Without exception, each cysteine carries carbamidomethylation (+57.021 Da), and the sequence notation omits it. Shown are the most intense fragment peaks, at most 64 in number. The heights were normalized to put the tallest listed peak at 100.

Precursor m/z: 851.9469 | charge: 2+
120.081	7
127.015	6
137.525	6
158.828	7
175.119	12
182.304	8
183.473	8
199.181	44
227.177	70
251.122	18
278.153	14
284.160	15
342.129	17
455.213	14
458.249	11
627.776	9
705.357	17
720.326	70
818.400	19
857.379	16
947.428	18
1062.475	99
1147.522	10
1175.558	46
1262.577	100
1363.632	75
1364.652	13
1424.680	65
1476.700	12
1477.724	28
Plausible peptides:
  LLLTSLDEAQESLDR	0.99
Calculated mass: 1701.8785 Da | Precursor mass error: +0.4 ppm | Share of listed intensity explained: 58% | Bond coverage: 8 of 14 | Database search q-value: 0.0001 | From protein: LOW QUALITY PROTEIN: nuclear pore complex protein Nup205 (LOC113493667, A0A7E5VGK5) | Protein positions: 805-819 | Order not shown by the fragments: A9-D14
Fragment annotation:
y11	1262.577
y9	1062.475
y12	1363.632
b2	227.177
y10	1175.558
a2	199.181
y7	818.400
y8	947.428
y1	175.119
y13	1476.700

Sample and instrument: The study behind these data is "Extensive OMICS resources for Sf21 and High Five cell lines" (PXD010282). Species listed for the study: Spodoptera frugiperda and Trichoplusia ni. Experimental condition: strain: High Five; material: cells; extract: tryptic peptides, high pH reversed-phase prefractionated; method: MaxQuant Andromeda peak list, HCD FTMS. Digestion was done with trypsin. Note that fragments of known charge are reported as if singly charged.